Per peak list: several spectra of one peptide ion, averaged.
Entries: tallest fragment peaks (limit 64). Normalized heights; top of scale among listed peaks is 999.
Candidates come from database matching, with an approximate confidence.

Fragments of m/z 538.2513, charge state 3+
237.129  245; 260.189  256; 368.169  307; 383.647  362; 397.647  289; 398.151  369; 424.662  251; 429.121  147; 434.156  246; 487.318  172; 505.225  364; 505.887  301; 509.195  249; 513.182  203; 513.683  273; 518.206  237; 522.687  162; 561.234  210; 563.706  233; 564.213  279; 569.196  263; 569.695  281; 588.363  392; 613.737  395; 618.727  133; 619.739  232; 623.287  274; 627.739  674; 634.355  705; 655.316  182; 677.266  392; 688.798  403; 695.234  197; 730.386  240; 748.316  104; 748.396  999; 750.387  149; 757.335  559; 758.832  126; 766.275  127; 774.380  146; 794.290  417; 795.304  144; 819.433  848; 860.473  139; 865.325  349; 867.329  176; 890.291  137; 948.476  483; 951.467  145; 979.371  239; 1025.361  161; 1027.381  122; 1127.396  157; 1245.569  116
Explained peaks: y6 at 748.40 | y7 at 819.43 | b10²⁺ at 627.74 | y12²⁺ at 757.34 | y8 at 948.48 | b6 at 794.29 | y11²⁺ at 688.80 | y5 at 588.36 | b11²⁺ at 677.27 | b4 at 505.23 | b7 at 865.33 | b3 at 368.17 | b6²⁺ at 397.65 | b9²⁺+i at 564.21 | y10²⁺ at 623.29 | y2 at 260.19 | b2 at 237.13 | y6-H2O at 730.39 | b9²⁺ at 563.71 | b8²⁺ at 513.18 | y4 at 487.32 | b8 at 1025.36 | b6+i at 795.30 | b10-H2O²⁺ at 618.73 | y10 at 1245.57 | y12-H2O²⁺ at 748.32
Top candidate: VHMHC(cam)EAC(cam)TQVIK (near certain)
Modified residues: carbamidomethylation on C5 and carbamidomethylation on C8
Molecular formula: C66H109N21O20S3
Calculated mass: 1611.7320 Da
Matched intensity: 57%

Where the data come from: organism=Zea mays. Ion dissociation was performed by CID.